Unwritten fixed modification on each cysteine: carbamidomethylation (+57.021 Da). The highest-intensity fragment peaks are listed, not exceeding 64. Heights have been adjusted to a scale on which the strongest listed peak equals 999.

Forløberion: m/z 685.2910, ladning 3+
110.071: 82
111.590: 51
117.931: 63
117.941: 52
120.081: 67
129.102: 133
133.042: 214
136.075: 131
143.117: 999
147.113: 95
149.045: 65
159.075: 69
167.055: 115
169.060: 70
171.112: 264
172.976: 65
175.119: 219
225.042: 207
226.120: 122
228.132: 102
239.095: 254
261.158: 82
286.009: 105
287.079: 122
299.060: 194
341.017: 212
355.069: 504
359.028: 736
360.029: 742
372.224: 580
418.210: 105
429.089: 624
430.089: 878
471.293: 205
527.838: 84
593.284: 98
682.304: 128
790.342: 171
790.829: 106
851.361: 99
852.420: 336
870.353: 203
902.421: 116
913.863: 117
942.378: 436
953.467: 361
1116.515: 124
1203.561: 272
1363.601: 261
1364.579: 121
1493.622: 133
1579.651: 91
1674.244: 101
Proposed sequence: AVGSCSECSYTGTFREDK
Probability correct: 0.99
Competing matches: -
Mods: only the fixed ones; Molecular formula: C83H128N24O33S2; Monoisotopic mass: 2052.8517 Da; Precursor error: -0.3 ppm; Bond coverage: 10 of 17; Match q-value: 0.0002; Neutral mass: 2052.851 Da
Marked peaks: 147.113: y1; 852.420: y7; 953.467: y8; 1116.515: y9; 1203.561: y10; 1363.601: y11; 682.304: y11 2+; 1579.651: y13; 790.342: y13 2+; 870.353: y14 2+; 913.863: y15 2+; 942.378: y16 2+; 171.112: b2; 228.132: b3; 129.102: y1-H2O; 593.284: y10-H2O 2+; 143.117: a2; 120.081: F immonium; 133.042: C(cam) immonium; 136.075: Y immonium

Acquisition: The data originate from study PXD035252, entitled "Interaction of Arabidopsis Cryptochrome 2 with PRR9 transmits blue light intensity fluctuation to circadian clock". Taxonomy: Arabidopsis thaliana. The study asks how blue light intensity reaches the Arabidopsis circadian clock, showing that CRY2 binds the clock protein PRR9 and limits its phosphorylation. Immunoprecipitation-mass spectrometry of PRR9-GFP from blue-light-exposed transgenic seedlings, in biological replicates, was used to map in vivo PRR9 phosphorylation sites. The sample: genotype: PRR9:PRR9-GFP transgenic; material: seedlings; treatment: blue light 40 µmol m-2 s-1; time: 5 h blue light from ZT0 (ZT5); medium: MS medium with 3% sucrose; extract: GFP-Trap immunoprecipitation of PRR9-GFP, on-bead trypsin digest. Digest: trypsin. Fragmentation was carried out by HCD, with Orbitrap Fusion Lumos as the instrument.